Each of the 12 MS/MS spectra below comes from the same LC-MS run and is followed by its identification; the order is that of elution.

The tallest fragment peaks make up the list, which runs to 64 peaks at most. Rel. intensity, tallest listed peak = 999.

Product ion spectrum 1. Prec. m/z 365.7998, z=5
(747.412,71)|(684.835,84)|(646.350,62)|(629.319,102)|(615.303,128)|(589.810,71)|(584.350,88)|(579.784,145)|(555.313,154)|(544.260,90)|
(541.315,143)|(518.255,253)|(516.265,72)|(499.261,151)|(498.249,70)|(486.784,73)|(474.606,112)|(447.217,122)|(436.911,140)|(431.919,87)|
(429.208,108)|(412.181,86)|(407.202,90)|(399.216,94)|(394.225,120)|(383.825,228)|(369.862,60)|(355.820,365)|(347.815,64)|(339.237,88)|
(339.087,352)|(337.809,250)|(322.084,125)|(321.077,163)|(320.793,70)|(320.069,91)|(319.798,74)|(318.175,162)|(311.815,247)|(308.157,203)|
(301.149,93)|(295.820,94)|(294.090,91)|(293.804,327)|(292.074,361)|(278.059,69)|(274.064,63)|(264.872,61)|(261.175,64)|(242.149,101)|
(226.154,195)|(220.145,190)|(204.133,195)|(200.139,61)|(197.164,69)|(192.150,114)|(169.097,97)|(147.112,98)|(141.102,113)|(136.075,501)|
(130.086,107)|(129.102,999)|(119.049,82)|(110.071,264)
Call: TPKIQVYSRHPAENGK
Chance of being right: 99%
Peak identities:
129.102 y1-H2O
136.075 immonium Y
110.071 immonium H
518.255 y5
308.157 y6++
204.133 y2
318.175 y3
579.784 y10++
615.303 y6
447.217 y4
429.208 y4-H2O
130.086 y1-NH3
629.319 y11++
147.112 y1
301.149 y3-NH3
407.202 internal YSR
544.260 internal YSRH
339.237 internal PKI
412.181 internal PAEN
684.835 y12-NH3++
498.249 y9++

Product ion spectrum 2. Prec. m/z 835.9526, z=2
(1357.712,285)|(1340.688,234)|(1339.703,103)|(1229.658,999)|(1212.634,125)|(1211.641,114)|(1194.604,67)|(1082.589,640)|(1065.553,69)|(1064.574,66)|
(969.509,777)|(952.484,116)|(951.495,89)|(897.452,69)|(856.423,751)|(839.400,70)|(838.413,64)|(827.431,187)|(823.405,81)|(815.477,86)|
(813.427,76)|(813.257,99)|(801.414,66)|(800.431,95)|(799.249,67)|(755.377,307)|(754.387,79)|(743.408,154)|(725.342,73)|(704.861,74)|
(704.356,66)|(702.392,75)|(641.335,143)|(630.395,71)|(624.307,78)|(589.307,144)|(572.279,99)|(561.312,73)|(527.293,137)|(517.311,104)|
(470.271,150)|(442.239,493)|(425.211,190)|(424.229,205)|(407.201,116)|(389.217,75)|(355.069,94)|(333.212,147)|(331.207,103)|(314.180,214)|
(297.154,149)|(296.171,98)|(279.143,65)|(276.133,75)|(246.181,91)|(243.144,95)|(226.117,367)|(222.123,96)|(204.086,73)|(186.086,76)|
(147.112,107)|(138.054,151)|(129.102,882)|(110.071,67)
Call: ANKQFLLTNNGHSVK
Chance of being right: 99%
Peak identities:
1229.658 y11
129.102 y1-H2O
969.509 y9
856.423 y8
1082.589 y10
442.239 b4
755.377 y7
1357.712 y12
1340.688 y12-NH3
314.180 b3
424.229 b4-H2O
425.211 b4-NH3
827.431 precursor-NH3++
743.408 y13++
470.271 y4
297.154 b3-NH3
333.212 y3
589.307 b5
641.335 y6
527.293 y5
1212.634 y11-NH3
952.484 y9-NH3
1211.641 y11-H2O
147.112 y1
517.311 internal KQFL
1339.703 y12-H2O
572.279 b5-NH3
296.171 b3-H2O
800.431 y14++
243.144 internal NK
246.181 y2
951.495 y9-H2O
815.477 b7
754.387 b14-NH3++
624.307 y6-NH3
186.086 b2
276.133 internal QF
389.217 internal QFL
702.392 b6
704.861 b13-H2O++ isotope
561.312 a5
839.400 y8-NH3
110.071 immonium H
704.356 b13-H2O++
1064.574 y10-H2O
838.413 y8-H2O

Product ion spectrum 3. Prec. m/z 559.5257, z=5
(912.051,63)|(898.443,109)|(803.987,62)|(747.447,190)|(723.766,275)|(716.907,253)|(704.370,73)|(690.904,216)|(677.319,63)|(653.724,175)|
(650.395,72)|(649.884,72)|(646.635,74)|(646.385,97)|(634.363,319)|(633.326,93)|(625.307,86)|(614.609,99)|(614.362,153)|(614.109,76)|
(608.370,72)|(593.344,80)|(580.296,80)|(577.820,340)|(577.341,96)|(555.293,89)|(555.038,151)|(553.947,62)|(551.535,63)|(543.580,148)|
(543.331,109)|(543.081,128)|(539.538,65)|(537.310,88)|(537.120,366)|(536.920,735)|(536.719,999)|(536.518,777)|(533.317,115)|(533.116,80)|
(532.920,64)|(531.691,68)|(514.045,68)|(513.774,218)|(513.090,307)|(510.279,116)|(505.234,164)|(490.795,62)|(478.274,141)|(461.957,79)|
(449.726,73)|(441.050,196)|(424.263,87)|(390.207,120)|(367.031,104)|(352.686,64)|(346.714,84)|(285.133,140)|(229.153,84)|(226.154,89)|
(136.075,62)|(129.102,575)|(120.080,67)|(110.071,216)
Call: DPKFHPLHSKIIIIKKGHAKDSQR
Chance of being right: 99%
Peak identities:
536.719 y23^5 isotope
536.518 y23^5
536.920 y23^5 2nd isotope
537.120 y23^5 3rd isotope
577.820 y10++
634.363 y11++
723.766 y19+++
513.774 y9++
110.071 immonium H
690.904 y12++
747.447 y13++
653.724 y17+++
505.234 y4
390.207 y3
510.279 internal PKFH
898.443 y8
633.326 y5
625.307 b5
449.726 y8++
704.370 y6
120.080 immonium F
352.686 y6++
803.987 y14++

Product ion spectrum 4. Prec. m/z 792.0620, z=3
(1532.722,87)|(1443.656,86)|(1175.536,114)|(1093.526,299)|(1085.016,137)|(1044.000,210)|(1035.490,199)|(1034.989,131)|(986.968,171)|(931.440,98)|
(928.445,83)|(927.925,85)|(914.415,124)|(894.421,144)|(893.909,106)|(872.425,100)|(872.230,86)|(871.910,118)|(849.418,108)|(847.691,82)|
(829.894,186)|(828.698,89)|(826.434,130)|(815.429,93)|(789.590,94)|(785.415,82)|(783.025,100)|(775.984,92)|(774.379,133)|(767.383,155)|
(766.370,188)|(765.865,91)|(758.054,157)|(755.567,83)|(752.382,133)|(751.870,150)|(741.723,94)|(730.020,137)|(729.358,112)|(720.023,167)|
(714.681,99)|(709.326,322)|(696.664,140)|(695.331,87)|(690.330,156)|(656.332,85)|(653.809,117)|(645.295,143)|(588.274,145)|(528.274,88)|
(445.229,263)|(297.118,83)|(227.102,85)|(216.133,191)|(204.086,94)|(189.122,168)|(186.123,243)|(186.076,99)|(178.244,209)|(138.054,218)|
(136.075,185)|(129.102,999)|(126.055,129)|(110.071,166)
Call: SKENPRNFSDNQLQEGKNVIG
Chance of being right: 99%
Peak identities:
709.326 b12++
1093.526 b19++
1044.000 b18++
1035.490 b18-NH3++
216.133 b2
766.370 y14-NH3++
829.894 b14++
986.968 b17++
189.122 y2
588.274 b10++
894.421 b15++
645.295 b11++
1085.016 b19-NH3++
1034.989 b18-H2O++
826.434 y8-H2O
914.415 b16-NH3++
1175.536 b10
765.865 b13++

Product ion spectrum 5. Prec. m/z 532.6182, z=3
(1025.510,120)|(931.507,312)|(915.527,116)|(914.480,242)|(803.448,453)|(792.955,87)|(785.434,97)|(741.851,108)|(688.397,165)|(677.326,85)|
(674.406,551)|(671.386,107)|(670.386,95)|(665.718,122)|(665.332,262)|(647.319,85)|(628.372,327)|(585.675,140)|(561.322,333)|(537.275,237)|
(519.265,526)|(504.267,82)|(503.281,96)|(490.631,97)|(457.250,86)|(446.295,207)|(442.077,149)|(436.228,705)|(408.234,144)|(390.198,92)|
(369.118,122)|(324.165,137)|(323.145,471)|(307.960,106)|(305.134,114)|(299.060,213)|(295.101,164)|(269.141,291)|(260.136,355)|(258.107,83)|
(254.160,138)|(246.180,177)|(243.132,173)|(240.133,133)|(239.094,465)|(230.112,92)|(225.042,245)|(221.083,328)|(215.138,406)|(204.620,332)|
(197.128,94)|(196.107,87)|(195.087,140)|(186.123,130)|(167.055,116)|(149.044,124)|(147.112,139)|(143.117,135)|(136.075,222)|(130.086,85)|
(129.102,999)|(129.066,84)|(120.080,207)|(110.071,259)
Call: HGQITQQELDTVVK
Chance of being right: 99%
Peak identities:
129.102 y1-H2O
436.228 b4
674.406 y6
519.265 b5-H2O
323.145 b3
803.448 y7
215.138 y4-NH3++
260.136 b5-H2O++
561.322 y5
931.507 y8
269.141 b5++
665.332 b6
110.071 immonium H
914.480 y8-NH3
537.275 b5
446.295 y4
246.180 y2
243.132 internal EL
408.234 a4
195.087 b2
147.112 y1
324.165 b6-H2O++
305.134 b3-H2O
785.434 y7-H2O
230.112 internal TQ
457.250 y8-H2O++
130.086 y1-NH3
647.319 b6-H2O
258.107 internal QE

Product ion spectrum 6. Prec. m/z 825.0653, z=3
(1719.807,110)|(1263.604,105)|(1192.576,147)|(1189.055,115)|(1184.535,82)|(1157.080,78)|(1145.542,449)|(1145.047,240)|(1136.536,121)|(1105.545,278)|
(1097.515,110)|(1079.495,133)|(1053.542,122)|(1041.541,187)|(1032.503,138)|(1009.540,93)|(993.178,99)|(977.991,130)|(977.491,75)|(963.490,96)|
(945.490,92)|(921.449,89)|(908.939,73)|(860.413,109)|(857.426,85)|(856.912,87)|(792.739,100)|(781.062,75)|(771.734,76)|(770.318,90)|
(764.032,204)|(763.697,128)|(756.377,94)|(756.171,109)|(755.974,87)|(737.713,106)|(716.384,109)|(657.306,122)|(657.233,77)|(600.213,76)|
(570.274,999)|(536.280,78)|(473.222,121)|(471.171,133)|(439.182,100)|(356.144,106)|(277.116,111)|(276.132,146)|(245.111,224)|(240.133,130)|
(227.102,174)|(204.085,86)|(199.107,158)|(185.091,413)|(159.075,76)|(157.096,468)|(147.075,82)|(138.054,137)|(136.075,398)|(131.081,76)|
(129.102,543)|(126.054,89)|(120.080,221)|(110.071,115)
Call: PSPEEDEGIQKASPLTHSPPDEL
Chance of being right: 90%
Peak identities:
570.274 y5
157.096 a2
1145.542 y21++ isotope
185.091 b2
1105.545 y10
1145.047 y21++
764.032 y21+++ isotope
1192.576 y11
471.171 internal PEED
763.697 y21+++
657.306 y6
473.222 y4
1136.536 y21-NH3++
110.071 immonium H
356.144 internal PEE
1263.604 y12
439.182 internal PPDE
536.280 internal PLTHS
657.233 internal PEEDEG
600.213 internal PEEDE
908.939 b17++

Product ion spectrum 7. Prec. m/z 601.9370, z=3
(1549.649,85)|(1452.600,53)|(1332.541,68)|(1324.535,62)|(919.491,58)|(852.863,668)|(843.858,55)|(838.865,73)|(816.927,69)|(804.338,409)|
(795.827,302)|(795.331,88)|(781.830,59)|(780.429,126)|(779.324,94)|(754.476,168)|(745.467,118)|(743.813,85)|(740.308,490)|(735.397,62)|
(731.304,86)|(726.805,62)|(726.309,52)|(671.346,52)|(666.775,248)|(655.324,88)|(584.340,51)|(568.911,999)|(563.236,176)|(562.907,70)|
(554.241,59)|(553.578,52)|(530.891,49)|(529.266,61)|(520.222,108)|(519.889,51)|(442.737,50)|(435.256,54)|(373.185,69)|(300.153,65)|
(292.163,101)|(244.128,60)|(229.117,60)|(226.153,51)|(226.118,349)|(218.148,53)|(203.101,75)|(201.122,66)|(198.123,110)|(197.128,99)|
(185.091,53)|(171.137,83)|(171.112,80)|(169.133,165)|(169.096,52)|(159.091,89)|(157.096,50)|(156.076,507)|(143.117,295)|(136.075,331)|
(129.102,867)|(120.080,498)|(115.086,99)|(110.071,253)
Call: VAECQPGTGQCFCKPHV
Chance of being right: 90%
Peak identities:
568.911 y16+++
852.863 y16++
120.080 immonium F
143.117 a2
110.071 immonium H
743.813 y14-H2O++
1549.649 b15
171.112 b2
300.153 b3
726.805 b14++
843.858 b16++
1452.600 b14

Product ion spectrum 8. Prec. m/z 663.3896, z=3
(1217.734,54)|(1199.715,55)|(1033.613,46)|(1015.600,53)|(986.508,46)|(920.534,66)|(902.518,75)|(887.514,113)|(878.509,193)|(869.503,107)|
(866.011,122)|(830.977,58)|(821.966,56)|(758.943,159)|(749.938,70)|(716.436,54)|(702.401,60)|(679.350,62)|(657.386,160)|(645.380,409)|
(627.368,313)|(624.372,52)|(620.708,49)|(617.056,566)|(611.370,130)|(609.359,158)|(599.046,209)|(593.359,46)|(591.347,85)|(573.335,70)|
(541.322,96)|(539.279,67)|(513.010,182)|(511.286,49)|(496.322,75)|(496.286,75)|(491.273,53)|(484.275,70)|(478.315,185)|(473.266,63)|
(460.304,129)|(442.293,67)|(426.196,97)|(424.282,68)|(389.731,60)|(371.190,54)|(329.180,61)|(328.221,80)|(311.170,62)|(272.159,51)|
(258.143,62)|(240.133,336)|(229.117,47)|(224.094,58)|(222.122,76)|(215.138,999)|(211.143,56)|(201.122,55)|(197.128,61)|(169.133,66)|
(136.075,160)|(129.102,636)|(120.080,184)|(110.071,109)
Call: EKADIALIKIDHQGKLPV
Chance of being right: 90%
Peak identities:
215.138 y2
240.133 b2-H2O
878.509 b16-H2O++
657.386 precursor-H2O+++
866.011 y16++
887.514 b16++
110.071 immonium H
426.196 b4-H2O
328.221 y3
539.279 b5-H2O
311.170 b3-H2O
258.143 b2
197.128 y2-H2O
329.180 b3
389.731 y7++
830.977 b15++
821.966 b15-H2O++
371.190 internal ADIA
716.436 y13++
624.372 y11++

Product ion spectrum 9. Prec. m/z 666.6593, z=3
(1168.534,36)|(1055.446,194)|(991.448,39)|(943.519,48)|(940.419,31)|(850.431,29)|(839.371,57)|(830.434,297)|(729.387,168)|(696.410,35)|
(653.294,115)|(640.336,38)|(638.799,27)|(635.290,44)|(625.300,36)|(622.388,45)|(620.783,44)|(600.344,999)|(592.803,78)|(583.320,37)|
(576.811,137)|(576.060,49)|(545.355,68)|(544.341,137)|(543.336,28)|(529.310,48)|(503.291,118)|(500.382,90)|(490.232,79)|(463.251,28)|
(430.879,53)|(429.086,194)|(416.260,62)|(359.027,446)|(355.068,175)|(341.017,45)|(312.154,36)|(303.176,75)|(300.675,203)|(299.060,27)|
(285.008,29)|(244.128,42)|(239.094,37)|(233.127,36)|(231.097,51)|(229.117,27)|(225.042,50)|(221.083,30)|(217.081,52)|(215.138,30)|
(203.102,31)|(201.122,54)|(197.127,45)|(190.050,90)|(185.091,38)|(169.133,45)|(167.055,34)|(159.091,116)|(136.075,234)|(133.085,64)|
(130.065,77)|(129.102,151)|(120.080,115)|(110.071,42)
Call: DKM[+15.9949]VYWTDITEPSIGRA
Chance of being right: 99%
Peak identities:
600.344 y6
830.434 y8
136.075 immonium Y
300.675 y6++
1055.446 b8
729.387 y7
503.291 y5
159.091 immonium W
653.294 b5
490.232 b4
303.176 y3
416.260 y4
839.371 b6
201.122 internal SI
217.081 internal TD
231.097 internal TE
943.519 y9
197.127 internal IT-H2O
635.290 b10++
244.128 b2
991.448 b8-CH4SO
185.091 internal PS
583.320 y6-NH3
1168.534 b9
625.300 a5
203.102 internal TE-CO
940.419 b7
215.138 internal IT
229.117 internal DI

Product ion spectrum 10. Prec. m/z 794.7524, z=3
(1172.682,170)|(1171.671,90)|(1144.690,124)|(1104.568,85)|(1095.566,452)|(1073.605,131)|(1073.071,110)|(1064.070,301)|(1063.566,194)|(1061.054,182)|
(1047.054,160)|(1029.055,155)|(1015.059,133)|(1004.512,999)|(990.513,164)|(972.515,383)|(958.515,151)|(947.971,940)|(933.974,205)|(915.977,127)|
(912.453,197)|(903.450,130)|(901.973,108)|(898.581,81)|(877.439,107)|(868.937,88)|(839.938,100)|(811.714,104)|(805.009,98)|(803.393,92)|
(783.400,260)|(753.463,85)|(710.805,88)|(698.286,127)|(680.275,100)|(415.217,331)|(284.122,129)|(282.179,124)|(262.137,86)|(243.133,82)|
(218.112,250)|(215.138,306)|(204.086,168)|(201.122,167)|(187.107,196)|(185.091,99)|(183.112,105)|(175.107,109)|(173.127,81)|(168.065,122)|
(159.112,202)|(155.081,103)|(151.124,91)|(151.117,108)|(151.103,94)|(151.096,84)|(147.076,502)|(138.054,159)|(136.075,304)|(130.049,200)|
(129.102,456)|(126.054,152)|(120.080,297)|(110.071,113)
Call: ISVPDRDPASPLRM[+15.9949]ANSALISVG
Chance of being right: 90%
Peak identities:
1004.512 b19++
947.971 b18++
1095.566 b21-H2O++
783.400 b7
912.453 b17++
1061.054 b20++
201.122 b2
903.450 b17-H2O++
284.122 internal DPA
282.179 b3-H2O
175.107 y2
183.112 b2-H2O
868.937 b16++
262.137 y3
1104.568 b21++
173.127 a2

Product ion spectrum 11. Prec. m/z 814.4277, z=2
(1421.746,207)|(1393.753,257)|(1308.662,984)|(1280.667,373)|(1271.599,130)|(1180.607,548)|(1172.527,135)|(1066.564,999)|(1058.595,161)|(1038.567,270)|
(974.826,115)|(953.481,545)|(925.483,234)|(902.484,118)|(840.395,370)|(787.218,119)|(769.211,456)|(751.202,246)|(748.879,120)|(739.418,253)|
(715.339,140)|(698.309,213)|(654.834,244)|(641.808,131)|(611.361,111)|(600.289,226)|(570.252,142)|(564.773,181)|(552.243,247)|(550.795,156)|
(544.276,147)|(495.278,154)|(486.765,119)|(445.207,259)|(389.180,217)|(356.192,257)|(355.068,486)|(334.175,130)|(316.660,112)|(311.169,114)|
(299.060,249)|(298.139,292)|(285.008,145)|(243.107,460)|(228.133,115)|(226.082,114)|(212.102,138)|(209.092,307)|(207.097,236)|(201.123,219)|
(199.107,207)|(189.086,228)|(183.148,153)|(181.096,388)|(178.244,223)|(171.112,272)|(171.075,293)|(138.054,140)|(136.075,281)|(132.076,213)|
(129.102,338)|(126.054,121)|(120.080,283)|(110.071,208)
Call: [-17.0265]-QPPTYNRIINQIST
Chance of being right: 99%
Peak identities:
1066.564 b9
1308.662 b11
1180.607 b10
953.481 b8
181.096 a2
1280.667 a11
840.395 b7
209.092 b2
136.075 immonium Y
1038.567 a9
356.192 internal INQ
1393.753 a12
552.243 b5-H2O
654.834 b11++
207.097 y2
925.483 a8
189.086 y2-H2O
389.180 b4-H2O
1421.746 b12
1058.595 y9
544.276 y5-H2O
570.252 b5

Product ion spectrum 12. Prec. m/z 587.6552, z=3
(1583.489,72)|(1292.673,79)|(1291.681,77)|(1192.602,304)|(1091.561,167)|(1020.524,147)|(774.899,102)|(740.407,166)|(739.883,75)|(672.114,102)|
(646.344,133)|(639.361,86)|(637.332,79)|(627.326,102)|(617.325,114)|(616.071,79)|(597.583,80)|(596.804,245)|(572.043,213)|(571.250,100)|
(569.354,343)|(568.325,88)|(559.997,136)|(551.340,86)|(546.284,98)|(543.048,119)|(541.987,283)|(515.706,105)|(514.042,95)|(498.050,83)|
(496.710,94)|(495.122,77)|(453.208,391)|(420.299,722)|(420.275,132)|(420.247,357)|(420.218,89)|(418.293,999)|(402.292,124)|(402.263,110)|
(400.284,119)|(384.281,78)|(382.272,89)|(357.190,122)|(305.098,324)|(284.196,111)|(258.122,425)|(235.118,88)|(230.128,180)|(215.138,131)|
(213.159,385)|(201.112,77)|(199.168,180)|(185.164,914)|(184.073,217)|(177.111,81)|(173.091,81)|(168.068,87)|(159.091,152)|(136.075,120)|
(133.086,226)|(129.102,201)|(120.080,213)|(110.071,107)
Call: LVAWVTAGFLHIPHAE
Chance of being right: 90%
Peak identities:
185.164 a2
453.208 y4
213.159 b2
1192.602 y11
596.804 y11++
120.080 immonium F
1091.561 y10
159.091 immonium W
1020.524 y9
646.344 y12++
357.190 internal VAW
284.196 b3
110.071 immonium H
774.899 y14++
546.284 y10++
637.332 y12-H2O++
1291.681 y12

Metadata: Sample from Homo sapiens. Sample conditions: material: tumor tissue; clinical group: clear cell renal cell carcinoma; extract: HLA class II peptides (Tü39 and L243 immunoprecipitation). No protease was added before measurement. The instrument was LTQ Orbitrap, and the fragmentation method was HCD.